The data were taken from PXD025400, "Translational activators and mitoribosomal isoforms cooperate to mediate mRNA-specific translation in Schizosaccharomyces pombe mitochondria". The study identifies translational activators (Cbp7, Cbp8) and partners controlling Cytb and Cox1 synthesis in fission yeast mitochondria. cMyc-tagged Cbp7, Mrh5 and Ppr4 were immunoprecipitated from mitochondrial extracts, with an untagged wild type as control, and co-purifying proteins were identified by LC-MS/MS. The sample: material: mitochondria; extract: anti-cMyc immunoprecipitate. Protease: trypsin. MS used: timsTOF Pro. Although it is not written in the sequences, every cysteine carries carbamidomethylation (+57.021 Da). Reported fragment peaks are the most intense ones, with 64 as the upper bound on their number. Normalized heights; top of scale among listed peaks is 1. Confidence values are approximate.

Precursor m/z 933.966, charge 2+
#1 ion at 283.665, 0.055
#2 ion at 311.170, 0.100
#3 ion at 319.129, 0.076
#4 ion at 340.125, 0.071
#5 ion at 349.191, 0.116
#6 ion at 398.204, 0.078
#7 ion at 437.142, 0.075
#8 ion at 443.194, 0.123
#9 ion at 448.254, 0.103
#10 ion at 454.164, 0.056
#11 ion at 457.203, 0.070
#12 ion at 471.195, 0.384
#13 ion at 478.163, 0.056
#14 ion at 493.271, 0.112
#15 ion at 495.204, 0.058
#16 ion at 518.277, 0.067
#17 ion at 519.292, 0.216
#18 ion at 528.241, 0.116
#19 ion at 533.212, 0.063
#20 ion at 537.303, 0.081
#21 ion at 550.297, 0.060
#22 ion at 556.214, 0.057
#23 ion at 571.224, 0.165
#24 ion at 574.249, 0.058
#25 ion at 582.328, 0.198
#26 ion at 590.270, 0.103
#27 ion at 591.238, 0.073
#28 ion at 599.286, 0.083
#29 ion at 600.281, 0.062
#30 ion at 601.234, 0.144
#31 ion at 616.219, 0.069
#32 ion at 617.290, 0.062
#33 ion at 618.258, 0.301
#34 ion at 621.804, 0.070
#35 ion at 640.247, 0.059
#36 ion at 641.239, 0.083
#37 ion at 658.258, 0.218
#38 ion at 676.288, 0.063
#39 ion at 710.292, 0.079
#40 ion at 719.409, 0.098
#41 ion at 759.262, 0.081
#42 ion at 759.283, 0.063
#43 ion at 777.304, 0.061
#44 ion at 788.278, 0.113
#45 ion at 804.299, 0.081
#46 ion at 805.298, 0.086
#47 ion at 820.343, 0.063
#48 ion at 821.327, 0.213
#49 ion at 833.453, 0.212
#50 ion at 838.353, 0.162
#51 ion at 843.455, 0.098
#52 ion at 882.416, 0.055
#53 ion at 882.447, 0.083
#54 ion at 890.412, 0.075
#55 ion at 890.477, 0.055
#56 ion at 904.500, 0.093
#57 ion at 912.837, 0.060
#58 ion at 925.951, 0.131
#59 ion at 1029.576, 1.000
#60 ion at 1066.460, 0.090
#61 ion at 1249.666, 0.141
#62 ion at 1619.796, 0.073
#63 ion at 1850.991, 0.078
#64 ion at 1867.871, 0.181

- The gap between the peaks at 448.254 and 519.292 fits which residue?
  With a residue mass of 71.037, alanine (A) matches the gap of 71.038.

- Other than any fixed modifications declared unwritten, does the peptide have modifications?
  None.

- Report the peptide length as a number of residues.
  17 amino acid residues.

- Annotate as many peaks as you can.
  - 311.17: internal-PVN
- 340.13: b3-NH3
- 349.19: y3
- 398.20: internal-PVNS
- 448.25: y4
- 454.16: b4-NH3
- 471.20: b4
- 519.29: y5
- 582.33: internal-PVNSIA
- 590.27: a5
- 601.23: b5-NH3
- 618.26: b5
- 658.26: b6-NH3
- 719.41: y7
- 820.34: b7-H2O
- 821.33: b7-NH3
- 833.45: y8
- 838.35: b7
- 1029.58: y10
- 1249.67: y12

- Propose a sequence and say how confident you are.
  {"NNQNFGYPVNSIAVMAK": 0.99}